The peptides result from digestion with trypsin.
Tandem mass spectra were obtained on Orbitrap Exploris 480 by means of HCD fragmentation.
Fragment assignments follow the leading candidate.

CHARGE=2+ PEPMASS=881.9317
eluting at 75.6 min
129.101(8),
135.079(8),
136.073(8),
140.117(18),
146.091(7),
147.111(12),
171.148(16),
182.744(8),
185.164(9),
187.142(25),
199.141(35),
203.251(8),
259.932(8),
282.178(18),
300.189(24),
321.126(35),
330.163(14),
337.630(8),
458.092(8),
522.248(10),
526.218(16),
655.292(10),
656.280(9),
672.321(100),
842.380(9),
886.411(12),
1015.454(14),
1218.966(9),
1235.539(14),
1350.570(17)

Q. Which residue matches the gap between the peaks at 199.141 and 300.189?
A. It works out to 101.048, which fits threonine (T) (residue mass 101.048).

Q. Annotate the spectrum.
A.
* 147.111 = y1
* 672.321 = y6
* 886.411 = y8
* 1015.454 = y9
* 1235.539 = y11
* 1350.570 = y12
* 199.141 = b2
* 300.189 = b3
* 129.101 = y1-H2O
* 655.292 = y6-NH3
* 282.178 = b3-H2O
* 171.148 = a2
* 330.163 = int. TID
* 526.218 = int. PANNE
* 136.073 = immonium Y

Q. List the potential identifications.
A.
- VVTIDGYEDVPANNEK - 99%

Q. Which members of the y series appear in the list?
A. y1, y6, y8, y9, y11 and y12.

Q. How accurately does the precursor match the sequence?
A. Taking 881.9283 as the calculated m/z, the error equals +3.8 ppm.